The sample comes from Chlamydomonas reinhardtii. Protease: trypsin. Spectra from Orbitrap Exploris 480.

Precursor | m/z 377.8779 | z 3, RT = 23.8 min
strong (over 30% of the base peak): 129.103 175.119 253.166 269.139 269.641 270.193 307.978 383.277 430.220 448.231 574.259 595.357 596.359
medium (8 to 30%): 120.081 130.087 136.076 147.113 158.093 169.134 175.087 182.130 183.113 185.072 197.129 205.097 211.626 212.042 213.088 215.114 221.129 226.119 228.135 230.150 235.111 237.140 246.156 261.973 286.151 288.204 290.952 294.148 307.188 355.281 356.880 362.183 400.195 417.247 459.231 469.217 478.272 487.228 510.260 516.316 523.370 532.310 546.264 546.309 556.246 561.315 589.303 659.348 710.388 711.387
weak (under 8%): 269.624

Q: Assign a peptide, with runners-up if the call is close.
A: IRIPDDKM(ox)K
Posterior probability: 99%

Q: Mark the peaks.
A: y1-H2O at 129.103, y1-NH3 at 130.087, y1 at 147.113, y3++ at 211.626, y2-CH4SO at 230.150, y4-CH4SO++ at 237.140, b2-NH3 at 253.166, y4++ at 269.139, b2 at 270.193, y2 at 294.148, a3 at 355.281, b3 at 383.277, b5 at 595.357, b6 at 710.388

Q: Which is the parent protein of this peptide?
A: Geranylgeranyl diphosphate reductase, chloroplastic (CHLRE_01g050950v5, A8HNE8), residues 259 to 267.